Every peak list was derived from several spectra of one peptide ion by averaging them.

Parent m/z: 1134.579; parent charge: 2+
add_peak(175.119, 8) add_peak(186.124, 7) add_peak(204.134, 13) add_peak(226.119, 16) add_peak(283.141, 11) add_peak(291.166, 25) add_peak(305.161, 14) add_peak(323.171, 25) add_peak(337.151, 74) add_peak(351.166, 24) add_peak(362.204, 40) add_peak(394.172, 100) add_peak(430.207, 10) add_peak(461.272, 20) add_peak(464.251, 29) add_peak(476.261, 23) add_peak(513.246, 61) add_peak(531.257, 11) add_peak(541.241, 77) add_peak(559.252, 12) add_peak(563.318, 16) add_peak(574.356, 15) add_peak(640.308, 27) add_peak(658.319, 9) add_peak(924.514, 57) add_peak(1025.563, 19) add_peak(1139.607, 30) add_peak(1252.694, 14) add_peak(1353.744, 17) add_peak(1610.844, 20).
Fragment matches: 394.172 b4 | 541.241 b5 | 337.151 b3 | 513.246 a5 | 924.514 y10-18 | 362.204 y4 | 1139.607 y12-18 | 640.308 b6 | 291.166 y3 | 1610.844 y17-18 | 461.272 y5 | 1025.563 y11-18 | 1353.744 y14-18 | 226.119 int(PQ) | 574.356 y6 | 1252.694 y13-18 | 204.134 y2 | 283.141 int(PQG) | 430.207 int(PQGF) | 186.124 y2-18
Interpretation: E[-18.0106]PQGFVADATINTPN[+0.9840]GVLVASGK 0.45; else E[-18.0106]PQGFVADATIN[+0.9840]TPNGVLVASGK 0.40
Organism: Escherichia coli

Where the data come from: organism=Escherichia coli. Method used for fragmentation: HCD.